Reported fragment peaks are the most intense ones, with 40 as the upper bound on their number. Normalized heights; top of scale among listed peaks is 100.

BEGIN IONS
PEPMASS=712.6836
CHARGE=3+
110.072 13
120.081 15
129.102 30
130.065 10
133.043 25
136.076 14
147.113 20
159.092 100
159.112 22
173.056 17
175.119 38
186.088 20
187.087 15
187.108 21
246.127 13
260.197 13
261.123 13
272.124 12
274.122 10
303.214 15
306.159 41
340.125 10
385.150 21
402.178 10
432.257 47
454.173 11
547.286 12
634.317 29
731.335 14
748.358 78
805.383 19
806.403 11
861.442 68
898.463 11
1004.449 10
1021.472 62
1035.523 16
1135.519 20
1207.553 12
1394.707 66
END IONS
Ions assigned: 147.113 y1 +K, 260.197 y2 +I, 898.463 y8, 1035.523 y9 +H, 1394.707 y12 +PYV, 173.056 b2 +DG, 272.124 b3 +V, 129.102 y1-H2O, 110.072 immonium H, 136.076 immonium Y
Best hit: DGVGDGQIPYVHSHEVGEIK
Match confidence: highly likely
Mods: none; Chemical formula: C93H142N26O32; Calculated monoisotopic mass: 2135.0283 Da; Mass error: +0.3 ppm; Bonds covered: 7 of 19; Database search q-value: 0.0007; Protein: Piwi-like protein Siwi (LOC118265711, A0A2H1VJ96); Taxon: Spodoptera frugiperda; Measured neutral mass: 2135.029 Da; Residues the ladder does not order: D1-G2, G4-I8, P9-V11, S13-E18

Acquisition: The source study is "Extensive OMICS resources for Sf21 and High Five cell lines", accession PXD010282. The study covers Spodoptera frugiperda and Trichoplusia ni. Experimental condition: strain: Sf21; material: cells; extract: tryptic peptides, high pH reversed-phase prefractionated; method: MaxQuant Andromeda peak list, HCD FTMS. Peptides were generated by digestion with trypsin. The peak lists were processed by MaxQuant, which moves fragments of known charge to their 1+ m/z.